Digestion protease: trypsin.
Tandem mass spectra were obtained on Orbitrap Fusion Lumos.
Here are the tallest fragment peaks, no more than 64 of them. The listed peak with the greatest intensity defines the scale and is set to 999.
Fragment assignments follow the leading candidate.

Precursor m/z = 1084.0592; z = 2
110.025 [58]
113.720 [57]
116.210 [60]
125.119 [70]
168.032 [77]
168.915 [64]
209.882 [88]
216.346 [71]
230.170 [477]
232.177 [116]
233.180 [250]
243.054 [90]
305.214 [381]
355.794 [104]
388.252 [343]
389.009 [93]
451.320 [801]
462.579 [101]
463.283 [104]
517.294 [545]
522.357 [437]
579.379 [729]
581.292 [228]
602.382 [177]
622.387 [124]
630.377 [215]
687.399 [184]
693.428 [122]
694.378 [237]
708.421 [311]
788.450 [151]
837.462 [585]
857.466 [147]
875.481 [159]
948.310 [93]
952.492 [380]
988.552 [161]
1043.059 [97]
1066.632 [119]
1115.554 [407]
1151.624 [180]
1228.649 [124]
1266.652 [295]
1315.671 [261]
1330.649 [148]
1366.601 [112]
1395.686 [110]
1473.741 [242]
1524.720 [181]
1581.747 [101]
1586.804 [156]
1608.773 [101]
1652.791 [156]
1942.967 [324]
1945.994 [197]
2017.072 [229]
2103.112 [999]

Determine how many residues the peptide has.
14 residues in total.

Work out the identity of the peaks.
305.214 = intact tag, 451.320 = y1, 517.294 = b2-CH4SO, 522.357 = y2, 579.379 = y3, 581.292 = b2, 630.377 = b3-CH4SO, 687.399 = b4-CH4SO, 694.378 = b3, 708.421 = y4, 788.450 = b5-CH4SO, 837.462 = y5, 875.481 = b6-CH4SO, 952.492 = y6, 1115.554 = y7, 1151.624 = b8-CH4SO, 1266.652 = b9-CH4SO, 1315.671 = y9, 1330.649 = b9, 1473.741 = y11, 1652.791 = b13-CH4SO

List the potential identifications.
[TMTpro]-M[Oxidation]EIGTSLYDEEGAK[TMTpro]
How sure: very strong, 99%
Competing matches: nothing close